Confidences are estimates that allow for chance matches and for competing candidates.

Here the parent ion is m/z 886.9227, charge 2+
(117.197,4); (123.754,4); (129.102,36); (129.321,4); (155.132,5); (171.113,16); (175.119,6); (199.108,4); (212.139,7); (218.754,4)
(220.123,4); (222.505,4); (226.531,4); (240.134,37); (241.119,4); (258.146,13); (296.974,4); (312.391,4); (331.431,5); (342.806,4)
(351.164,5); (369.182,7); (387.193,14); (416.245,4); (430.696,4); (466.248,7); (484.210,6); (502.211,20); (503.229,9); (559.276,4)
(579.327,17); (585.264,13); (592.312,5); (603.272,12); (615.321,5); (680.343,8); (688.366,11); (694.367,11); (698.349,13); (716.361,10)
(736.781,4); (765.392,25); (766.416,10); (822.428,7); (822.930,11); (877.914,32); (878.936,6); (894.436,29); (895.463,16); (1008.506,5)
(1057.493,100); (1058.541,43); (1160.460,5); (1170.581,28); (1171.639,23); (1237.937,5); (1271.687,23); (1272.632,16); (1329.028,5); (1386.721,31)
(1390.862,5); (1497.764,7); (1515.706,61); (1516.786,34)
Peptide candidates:
1) [Acetyl]-SKEDTIYEADLQYR, 99%
Modifications: acetylation on the N-terminus | Elemental formula: C77H117N19O29 | Precursor error: +2.5 ppm | Protein match: Integrin alpha-1 (ITGA1, P56199)
Labelled peaks: 175.119 y1, 466.248 y3, 579.327 y4, 765.392 y6, 894.436 y7, 1057.493 y8, 1170.581 y9, 1515.706 y12, 258.146 b2, 387.193 b3, 502.211 b4, 603.272 b5, 240.134 b2-H2O, 241.119 b2-NH3, 369.182 b3-H2O, 484.210 b4-H2O, 698.349 b6-H2O, 877.914 parent-H2O^2+

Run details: Species: Homo sapiens. Digestion protease: trypsin. How were the ions fragmented? By HCD.